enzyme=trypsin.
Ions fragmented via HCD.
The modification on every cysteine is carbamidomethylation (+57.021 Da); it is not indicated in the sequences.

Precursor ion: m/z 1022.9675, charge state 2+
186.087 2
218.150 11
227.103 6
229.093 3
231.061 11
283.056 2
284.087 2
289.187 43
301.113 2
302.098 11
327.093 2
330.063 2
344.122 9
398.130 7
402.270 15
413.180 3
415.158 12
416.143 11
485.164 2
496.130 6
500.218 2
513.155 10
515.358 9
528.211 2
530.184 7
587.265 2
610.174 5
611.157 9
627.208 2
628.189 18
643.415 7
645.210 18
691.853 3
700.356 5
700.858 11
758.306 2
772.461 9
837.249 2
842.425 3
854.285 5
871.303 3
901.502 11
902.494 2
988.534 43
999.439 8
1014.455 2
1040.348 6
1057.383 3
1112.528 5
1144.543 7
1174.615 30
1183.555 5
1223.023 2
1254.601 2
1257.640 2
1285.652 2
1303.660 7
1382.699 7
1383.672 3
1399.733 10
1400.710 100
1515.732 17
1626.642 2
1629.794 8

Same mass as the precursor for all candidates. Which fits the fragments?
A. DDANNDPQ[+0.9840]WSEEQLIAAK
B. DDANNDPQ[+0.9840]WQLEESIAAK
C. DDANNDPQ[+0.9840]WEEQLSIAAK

Choice A, DDANNDPQ[+0.9840]WSEEQLIAAK. Ion types: b and y; matched: 21 for A, 17 for B and 17 for C.

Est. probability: 99%
Peak labels:
* 1400.71 = y12
* 988.53 = y9
* 289.19 = y3
* 1174.62 = y10
* 645.21 = b6
* 628.19 = b6-NH3
* 1515.73 = y13
* 402.27 = y4
* 415.16 = internal DANN
* 302.10 = b3
* 231.06 = b2
* 901.50 = y8
* 416.14 = b4
* 218.15 = y2
* 700.86 = y12++
* 513.16 = b5-NH3
* 344.12 = internal NND
* 515.36 = y5
* 772.46 = y7
* 1629.79 = y14
* 530.18 = b5
* 398.13 = b4-H2O
* 1303.66 = y11
* 643.42 = y6
* 1382.70 = y12-H2O
* 1040.35 = b9-NH3
* 227.10 = internal PQ[+0.9840]
* 854.29 = b8-NH3
* 1057.38 = b9
* 229.09 = internal NN
* 691.85 = y12-H2O++
* 871.30 = b8
* 1383.67 = y12-NH3
* 413.18 = internal PQ[+0.9840]W
* 627.21 = b6-H2O
* 186.09 = internal AN
* 1014.46 = precursor-NH3++
* 1285.65 = y11-H2O
* 758.31 = internal PQ[+0.9840]WSEE
* 500.22 = internal PQ[+0.9840]WS
* 301.11 = internal DAN
* 284.09 = b3-H2O
* 1626.64 = b14-NH3
* 528.21 = internal DPQ[+0.9840]W